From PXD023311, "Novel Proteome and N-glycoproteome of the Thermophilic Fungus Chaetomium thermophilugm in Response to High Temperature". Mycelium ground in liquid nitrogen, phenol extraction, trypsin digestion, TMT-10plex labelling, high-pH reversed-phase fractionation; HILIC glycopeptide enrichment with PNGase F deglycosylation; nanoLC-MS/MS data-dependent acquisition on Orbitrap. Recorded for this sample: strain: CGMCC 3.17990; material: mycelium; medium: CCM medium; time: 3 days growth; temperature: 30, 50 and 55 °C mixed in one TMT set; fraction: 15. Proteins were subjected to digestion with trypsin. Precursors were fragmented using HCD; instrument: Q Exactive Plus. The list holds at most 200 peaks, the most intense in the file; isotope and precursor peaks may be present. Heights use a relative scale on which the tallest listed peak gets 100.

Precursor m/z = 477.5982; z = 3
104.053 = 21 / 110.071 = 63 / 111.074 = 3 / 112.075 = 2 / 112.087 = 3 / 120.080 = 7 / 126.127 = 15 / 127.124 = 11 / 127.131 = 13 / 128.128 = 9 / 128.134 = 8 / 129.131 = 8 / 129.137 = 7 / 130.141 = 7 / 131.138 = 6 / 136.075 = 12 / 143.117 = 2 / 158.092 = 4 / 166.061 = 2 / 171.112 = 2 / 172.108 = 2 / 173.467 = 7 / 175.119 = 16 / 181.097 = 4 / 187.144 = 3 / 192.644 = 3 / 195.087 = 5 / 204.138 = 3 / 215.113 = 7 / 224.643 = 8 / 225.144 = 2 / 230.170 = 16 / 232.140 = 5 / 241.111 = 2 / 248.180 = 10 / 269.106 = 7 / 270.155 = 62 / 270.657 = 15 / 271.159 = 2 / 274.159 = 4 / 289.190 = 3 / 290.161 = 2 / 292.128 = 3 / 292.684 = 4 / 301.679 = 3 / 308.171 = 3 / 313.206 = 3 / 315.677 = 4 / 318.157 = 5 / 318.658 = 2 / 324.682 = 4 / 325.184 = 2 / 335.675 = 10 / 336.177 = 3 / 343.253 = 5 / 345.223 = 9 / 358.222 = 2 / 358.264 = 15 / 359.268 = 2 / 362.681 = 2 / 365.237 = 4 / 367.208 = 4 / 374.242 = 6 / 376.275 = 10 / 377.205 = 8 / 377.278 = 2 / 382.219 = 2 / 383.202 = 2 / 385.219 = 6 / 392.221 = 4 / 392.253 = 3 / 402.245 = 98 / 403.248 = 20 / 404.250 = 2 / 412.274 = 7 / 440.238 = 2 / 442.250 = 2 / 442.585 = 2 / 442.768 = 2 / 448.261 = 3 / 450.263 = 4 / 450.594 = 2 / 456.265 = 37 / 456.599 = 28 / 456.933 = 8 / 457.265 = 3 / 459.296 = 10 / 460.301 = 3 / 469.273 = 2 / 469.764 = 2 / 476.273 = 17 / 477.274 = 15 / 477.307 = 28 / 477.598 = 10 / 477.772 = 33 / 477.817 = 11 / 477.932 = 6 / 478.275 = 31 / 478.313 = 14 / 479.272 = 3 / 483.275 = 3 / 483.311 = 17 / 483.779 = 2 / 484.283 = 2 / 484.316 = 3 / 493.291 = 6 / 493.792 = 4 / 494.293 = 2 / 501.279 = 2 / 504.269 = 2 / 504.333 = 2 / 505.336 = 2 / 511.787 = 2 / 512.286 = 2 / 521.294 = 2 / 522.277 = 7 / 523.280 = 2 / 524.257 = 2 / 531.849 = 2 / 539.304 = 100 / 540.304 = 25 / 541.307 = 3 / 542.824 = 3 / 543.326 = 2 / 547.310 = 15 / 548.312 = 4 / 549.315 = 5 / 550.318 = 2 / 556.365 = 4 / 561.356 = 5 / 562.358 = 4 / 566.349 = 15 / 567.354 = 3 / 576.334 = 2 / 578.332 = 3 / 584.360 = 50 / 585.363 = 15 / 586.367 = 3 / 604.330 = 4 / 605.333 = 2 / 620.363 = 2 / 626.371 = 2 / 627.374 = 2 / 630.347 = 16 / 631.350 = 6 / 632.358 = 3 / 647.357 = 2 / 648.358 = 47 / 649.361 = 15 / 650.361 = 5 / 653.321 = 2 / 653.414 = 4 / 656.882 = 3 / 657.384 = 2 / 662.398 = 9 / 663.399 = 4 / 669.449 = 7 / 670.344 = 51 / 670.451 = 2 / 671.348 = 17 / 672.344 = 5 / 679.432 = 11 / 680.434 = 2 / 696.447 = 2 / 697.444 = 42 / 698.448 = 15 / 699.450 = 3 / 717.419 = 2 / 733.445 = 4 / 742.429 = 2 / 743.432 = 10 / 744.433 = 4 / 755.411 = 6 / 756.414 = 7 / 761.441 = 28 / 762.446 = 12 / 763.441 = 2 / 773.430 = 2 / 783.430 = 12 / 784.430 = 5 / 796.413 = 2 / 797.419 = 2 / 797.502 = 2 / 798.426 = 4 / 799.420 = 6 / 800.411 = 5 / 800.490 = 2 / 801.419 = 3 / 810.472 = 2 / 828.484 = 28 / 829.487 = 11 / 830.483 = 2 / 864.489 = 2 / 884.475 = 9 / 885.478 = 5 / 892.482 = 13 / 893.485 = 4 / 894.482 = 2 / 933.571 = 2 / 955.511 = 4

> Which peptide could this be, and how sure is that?
[TMT6plex]-M[Oxidation]VATLMHGLGR - firm, 99%

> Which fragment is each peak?
175.119	y1
232.140	y2
345.223	y3
402.245	y4
539.304	y5
270.155	y5²⁺
670.344	y6
335.675	y6²⁺
783.430	y7
392.221	y7²⁺
884.475	y8
955.511	y9
377.205	b1
547.310	b3
648.358	b4
761.441	b5
892.482	b6
158.092	y1-NH3
215.113	y2-NH3
385.219	y4-NH3
522.277	y5-NH3
653.321	y6-NH3
412.274	b2-CH4SO
483.311	b3-CH4SO
584.360	b4-CH4SO
630.347	b4-H2O
697.444	b5-CH4SO
743.432	b5-H2O
828.484	b6-CH4SO
620.363	a4
733.445	a5
864.489	a6
456.265	parent-CH4SO³⁺
477.598	parent³⁺
143.117	internal VA-CO
171.112	internal VA
195.087	internal HG
241.111	internal MH-CO
269.106	internal MH
308.171	internal HGL
104.053	immonium M
110.071	immonium H
112.087	immonium R-NH3
230.170	intact tag
126.127	reporter
127.124	reporter
127.131	reporter
128.128	reporter
128.134	reporter
129.131	reporter
129.137	reporter
130.141	reporter
131.138	reporter
111.074	immonium H isotope
270.657	y5²⁺ isotope
271.159	y5²⁺ 2nd isotope
336.177	y6²⁺ isotope
403.248	y4 isotope
404.250	y4 2nd isotope
456.599	parent-CH4SO³⁺ isotope
456.933	parent-CH4SO³⁺ 2nd isotope
457.265	parent-CH4SO³⁺ 3rd isotope
477.932	parent³⁺ isotope
484.316	b3-CH4SO isotope
523.280	y5-NH3 isotope
540.304	y5 isotope
541.307	y5 2nd isotope
548.312	b3 isotope
585.363	b4-CH4SO isotope
586.367	b4-CH4SO 2nd isotope
631.350	b4-H2O isotope
632.358	b4-H2O 2nd isotope
649.361	b4 isotope
650.361	b4 2nd isotope
671.348	y6 isotope
698.448	b5-CH4SO isotope
699.450	b5-CH4SO 2nd isotope
744.433	b5-H2O isotope
762.446	b5 isotope
784.430	y7 isotope
829.487	b6-CH4SO isotope
830.483	b6-CH4SO 2nd isotope
885.478	y8 isotope
893.485	b6 isotope
894.482	b6 2nd isotope

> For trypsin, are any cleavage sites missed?
No missed sites.

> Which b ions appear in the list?
b1, b3, b4, b5 and b6.

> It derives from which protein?
acetyl-CoA C-acyltransferase (CTHT_0045020, G0S994, Chaetomium thermophilum), residues 384 to 394.

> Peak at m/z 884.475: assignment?
m/z 884.475 = y8; the last 8 residues (TLMHGLGR), charge 1+.